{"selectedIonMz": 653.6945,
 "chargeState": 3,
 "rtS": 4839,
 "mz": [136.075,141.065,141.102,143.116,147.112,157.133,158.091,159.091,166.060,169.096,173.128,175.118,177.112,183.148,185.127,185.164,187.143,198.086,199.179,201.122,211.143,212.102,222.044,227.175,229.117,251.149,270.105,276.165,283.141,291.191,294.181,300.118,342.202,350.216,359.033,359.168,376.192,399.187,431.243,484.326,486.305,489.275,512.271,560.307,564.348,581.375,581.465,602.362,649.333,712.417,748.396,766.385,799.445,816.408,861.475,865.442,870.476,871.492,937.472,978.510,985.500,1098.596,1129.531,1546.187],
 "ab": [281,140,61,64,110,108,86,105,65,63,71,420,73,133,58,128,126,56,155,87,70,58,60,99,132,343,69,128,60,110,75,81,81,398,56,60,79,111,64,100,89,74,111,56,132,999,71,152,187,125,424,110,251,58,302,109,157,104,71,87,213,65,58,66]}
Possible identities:
1. LHVPSDVIIDASMPPVIR - very strong, 99%
Modifications: none; Theoretical neutral mass: 1958.0659 Da; Mass error: -2.2 ppm; Matched intensity: 61%; Bond coverage: 12 of 17; Organism: Nitrospira moscoviensis; Specificity: one end was not made by the enzyme; Order not shown by the fragments: L1-H2, P4-D6, P15-I17
Ions assigned:
mz,ion
175.118,y1
484.326,y4
581.375,y5
291.191,y5^2
712.417,y6
799.445,y7
870.476,y8
985.500,y9
1098.596,y10
251.149,b2
350.216,b3
649.333,b6
748.396,b7
861.475,b8
431.243,b8^2
158.091,y1-NH3
564.348,y5-NH3
199.179,internal-II-CO
201.122,internal-ID-CO
227.175,internal-II
229.117,internal-ID
294.181,internal-PPV
300.118,internal-PSD
342.202,internal-IID
399.187,internal-VPSD
512.271,internal-PSDVI

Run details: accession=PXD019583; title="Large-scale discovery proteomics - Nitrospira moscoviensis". Organism(s): Nitrospira moscoviensis. Experimental condition: run type: fraction series; strain: M-1; genome: NZ_CP011801.1; material: cells; medium: NOB mineral salts medium with nitrite; setting: membrane bioreactor, steady state; extract: soluble protein fraction, high pH reversed-phase fractionated; fraction: high pH fraction 6. Proteolysis: trypsin. Source instrument: Q Exactive.